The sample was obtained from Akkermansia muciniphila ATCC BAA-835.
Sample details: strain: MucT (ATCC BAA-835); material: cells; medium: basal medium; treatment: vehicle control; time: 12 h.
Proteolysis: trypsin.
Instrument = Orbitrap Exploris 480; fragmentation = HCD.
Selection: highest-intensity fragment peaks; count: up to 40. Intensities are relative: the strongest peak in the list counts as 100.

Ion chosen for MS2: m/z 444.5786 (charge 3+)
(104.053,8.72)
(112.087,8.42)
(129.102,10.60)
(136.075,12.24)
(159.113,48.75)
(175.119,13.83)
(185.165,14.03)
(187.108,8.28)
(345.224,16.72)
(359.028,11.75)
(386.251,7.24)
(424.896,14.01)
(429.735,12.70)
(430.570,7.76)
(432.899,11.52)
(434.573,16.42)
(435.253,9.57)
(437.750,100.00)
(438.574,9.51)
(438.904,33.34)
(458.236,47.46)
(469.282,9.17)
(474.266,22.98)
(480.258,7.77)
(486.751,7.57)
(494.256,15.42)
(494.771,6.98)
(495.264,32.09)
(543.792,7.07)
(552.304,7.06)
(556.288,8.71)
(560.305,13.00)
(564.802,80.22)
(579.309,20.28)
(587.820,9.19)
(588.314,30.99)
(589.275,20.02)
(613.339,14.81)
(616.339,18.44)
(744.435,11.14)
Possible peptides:
#1 SVRDMLRELGR | very strong, 99%
Modifications: none
Elemental formula: C54H98N20O17S
Explained intensity: 68%
Backbone bonds with an ion: 7 of 10
Source protein: Peptidase S1 and S6 chymotrypsin/Hap (Amuc_0176, B2ULX6)
Location: 282-292
Protein's organism: Akkermansia muciniphila
Precursor neutral mass: 1330.714 Da
Peak assignments:
| m/z | ion |
|---|---|
| 104.053 | Imm-M |
| 112.087 | Imm-R-NH3 |
| 159.113 | a2 |
| 175.119 | y1 |
| 187.108 | b2 |
| 345.224 | y3 |
| 429.735 | b7++ |
| 437.750 | y7++ |
| 438.574 | parent-H2O+++ |
| 438.904 | parent-NH3+++ |
| 458.236 | b4 |
| 474.266 | y4 |
| 486.751 | y8-NH3++ |
| 494.256 | b8++ |
| 495.264 | y8++ |
| 564.802 | y9-NH3++ |
| 579.309 | b10++ |
| 589.275 | b5 |
| 613.339 | y5-NH3 |